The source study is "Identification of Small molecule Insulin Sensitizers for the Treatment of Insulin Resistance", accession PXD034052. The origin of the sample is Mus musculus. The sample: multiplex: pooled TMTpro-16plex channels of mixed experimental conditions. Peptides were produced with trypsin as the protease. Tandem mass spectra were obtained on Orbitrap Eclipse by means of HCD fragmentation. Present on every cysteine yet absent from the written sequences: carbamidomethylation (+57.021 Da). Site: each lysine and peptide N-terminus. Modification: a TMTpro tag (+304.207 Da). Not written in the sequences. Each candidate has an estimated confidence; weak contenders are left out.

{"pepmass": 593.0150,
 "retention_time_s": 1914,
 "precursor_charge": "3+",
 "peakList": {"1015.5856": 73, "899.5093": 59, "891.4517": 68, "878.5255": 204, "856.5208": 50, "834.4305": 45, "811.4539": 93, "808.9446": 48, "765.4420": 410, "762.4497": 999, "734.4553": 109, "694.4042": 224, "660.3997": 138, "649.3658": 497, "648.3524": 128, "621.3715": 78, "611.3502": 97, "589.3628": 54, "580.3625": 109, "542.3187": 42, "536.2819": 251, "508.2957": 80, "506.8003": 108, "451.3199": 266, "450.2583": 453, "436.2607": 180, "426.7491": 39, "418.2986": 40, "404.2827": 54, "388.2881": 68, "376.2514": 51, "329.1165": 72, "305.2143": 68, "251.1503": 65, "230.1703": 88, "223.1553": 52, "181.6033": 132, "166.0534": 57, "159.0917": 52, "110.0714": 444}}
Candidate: ACLLHLANEK
How sure: confident, 99%
Modifications: only the fixed ones
Taxon: Mus musculus
Order taken from the database: none
Matched peaks: 110.0714 Imm-H, 223.1553 internal LH-CO, 251.1503 internal LH, 305.2143 intact tag, 376.2514 b1, 450.2583 b5²⁺, 451.3199 y1, 506.8003 b6²⁺, 508.2957 y6²⁺, 536.2819 b2, 542.3187 b7²⁺, 580.3625 y2, 649.3658 b3, 694.4042 y3, 734.4553 a4, 762.4497 b4, 765.4420 y4, 878.5255 y5, 899.5093 b5, 1015.5856 y6